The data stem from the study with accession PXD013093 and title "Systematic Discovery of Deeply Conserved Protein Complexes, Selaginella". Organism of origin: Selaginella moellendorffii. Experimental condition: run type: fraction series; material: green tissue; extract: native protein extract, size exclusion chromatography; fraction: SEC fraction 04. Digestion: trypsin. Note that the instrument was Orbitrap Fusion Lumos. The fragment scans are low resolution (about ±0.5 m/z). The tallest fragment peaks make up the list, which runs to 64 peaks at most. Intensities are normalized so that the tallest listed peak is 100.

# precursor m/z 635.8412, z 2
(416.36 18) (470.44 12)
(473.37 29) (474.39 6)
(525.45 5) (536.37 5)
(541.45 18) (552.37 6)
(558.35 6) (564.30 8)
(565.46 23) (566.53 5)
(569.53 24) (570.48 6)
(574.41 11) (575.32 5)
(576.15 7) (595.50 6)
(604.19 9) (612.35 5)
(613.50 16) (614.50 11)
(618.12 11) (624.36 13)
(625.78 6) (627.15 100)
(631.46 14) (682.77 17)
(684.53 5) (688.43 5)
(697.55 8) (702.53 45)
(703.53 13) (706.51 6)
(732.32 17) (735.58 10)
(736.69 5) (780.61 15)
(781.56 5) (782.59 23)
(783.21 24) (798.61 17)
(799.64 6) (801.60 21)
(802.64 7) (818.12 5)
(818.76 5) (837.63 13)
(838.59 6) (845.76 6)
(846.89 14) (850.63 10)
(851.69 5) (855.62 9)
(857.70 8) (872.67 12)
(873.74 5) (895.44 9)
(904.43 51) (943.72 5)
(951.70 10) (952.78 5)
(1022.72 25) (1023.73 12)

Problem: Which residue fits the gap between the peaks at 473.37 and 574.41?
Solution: The observed gap, 101.04, agrees with the residue mass of threonine (T), 101.05.

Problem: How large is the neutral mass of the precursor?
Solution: Neutral mass = 2 × (m/z − 1.00728) = 1269.668 Da.

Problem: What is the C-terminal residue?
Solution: R, that is, arginine.

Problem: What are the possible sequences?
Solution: {"VDLAAVAGTGPSGR": "near certain"}

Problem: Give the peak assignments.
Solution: 416.36 y4, 470.44 b5, 473.37 y5, 474.39 y5 13C, 541.45 a6, 569.53 b6, 570.48 b6 13C, 574.41 y6, 575.32 y6 13C, 613.50 y7-H2O, 627.15 precursor-H2O^2, 631.46 y7, 684.53 y8-H2O, 697.55 b8, 702.53 y8, 703.53 y8 13C, 780.61 b9-H2O, 781.56 b9-H2O 13C, 798.61 b9, 799.64 b9 13C, 801.60 y9, 802.64 y9 13C, 837.63 b10-H2O, 838.59 b10-H2O 13C, 855.62 b10, 872.67 y10, 873.74 y10 13C, 943.72 y11